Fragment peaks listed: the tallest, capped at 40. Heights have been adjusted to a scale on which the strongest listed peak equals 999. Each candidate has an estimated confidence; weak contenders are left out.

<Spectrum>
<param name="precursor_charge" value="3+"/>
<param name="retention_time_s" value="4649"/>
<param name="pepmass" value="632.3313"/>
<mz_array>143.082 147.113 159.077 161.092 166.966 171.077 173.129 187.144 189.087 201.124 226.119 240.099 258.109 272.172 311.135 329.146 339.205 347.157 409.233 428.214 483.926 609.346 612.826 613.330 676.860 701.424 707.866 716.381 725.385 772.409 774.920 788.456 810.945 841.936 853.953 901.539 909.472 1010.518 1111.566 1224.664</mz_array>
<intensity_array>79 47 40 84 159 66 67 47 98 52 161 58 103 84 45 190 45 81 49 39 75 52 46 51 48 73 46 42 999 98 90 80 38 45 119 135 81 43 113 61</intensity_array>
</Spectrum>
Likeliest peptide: STSAVPQITTHYTVHPR
Assignment confidence: very strong, 99%
Theoretical neutral mass: 1893.9697 Da | Error: +1.2 ppm | Matched intensity: 75% | Backbone bonds with an ion: 12 of 16 | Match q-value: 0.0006 | Protein: Electron transfer flavoprotein-ubiquinone oxidoreductase, mitochondrial (Etfdh, Q921G7) | Location: 34-50 | Taxon: Mus musculus
Fragment matches: 272.17 = y2; 409.23 = y3; 609.35 = y5; 772.41 = y6; 909.47 = y7; 1010.52 = y8; 1111.57 = y9; 612.83 = y10^2; 676.86 = y11^2; 725.39 = y12^2; 774.92 = y13^2; 853.95 = y15^2; 189.09 = b2; 347.16 = b4; 716.38 = y12-H2O^2; 171.08 = b2-H2O; 258.11 = b3-H2O; 329.15 = b4-H2O; 428.21 = b5-H2O; 161.09 = a2; 159.08 = SA internal; 173.13 = TV-CO internal; 201.12 = TV internal; 226.12 = PQ internal; 339.21 = PQI internal; 613.33 = y10^2 isotope

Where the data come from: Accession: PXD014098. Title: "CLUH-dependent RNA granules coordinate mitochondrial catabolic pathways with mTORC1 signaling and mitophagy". organism=Mus musculus. Experimental condition: material: primary hepatocytes; genotype: liver-specific Cluh knockout. For digestion, trypsin was used. Instrument: Q Exactive (fragmentation by HCD).